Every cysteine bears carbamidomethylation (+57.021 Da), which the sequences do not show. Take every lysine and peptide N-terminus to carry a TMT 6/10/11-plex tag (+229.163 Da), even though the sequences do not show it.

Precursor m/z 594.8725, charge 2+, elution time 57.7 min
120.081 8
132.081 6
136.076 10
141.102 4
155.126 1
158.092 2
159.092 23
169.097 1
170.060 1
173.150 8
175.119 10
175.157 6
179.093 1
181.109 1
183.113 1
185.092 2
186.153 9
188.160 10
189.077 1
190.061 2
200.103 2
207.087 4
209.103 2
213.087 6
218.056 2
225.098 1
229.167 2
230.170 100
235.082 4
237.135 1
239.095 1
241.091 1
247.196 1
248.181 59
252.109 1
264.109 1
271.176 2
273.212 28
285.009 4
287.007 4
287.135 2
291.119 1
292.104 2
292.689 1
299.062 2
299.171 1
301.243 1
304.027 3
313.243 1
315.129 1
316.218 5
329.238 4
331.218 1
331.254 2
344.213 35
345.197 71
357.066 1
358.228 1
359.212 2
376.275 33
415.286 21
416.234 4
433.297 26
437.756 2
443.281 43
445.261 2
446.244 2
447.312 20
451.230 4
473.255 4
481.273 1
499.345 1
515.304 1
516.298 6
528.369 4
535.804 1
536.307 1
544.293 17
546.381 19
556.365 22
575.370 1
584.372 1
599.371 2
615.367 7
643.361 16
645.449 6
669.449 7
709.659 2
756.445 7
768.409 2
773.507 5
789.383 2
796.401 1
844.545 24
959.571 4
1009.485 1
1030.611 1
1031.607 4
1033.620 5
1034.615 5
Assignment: N[+0.9840]AGAVIGK
P(correct): 99%
Could also be: n/a
Chemical formula: C47[13C]8H95N11[15N]2O15 | Calculated mass: 1187.7280 Da | Mass error: +2.1 ppm | Cleavages seen: 7 of 7 | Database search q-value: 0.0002 | Protein: Heterogeneous nuclear ribonucleoprotein K (Hnrnpk, P61979) | Location: 53-60 | Neutral mass: 1187.730 Da
Fragment annotation:
200.103,int. AGA
230.170,cleaved tag
299.171,int. AGAV
345.197,b1
376.275,y1
415.286,y2-H2O
416.234,b2
433.297,y2
445.261,a3
473.255,b3
516.298,a4
528.369,y3-H2O
544.293,b4
546.381,y3
615.367,a5
643.361,b5
645.449,y4
756.445,b6
773.507,y6
844.545,y7

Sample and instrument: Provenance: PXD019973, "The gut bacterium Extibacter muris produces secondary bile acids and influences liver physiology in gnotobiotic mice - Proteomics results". Origin (species): Mus musculus. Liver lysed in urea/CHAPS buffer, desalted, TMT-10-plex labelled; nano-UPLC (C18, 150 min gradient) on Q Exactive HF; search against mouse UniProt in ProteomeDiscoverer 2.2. Sample conditions: material: liver. Protease for the digest: trypsin. Analysis was carried out on Q Exactive HF.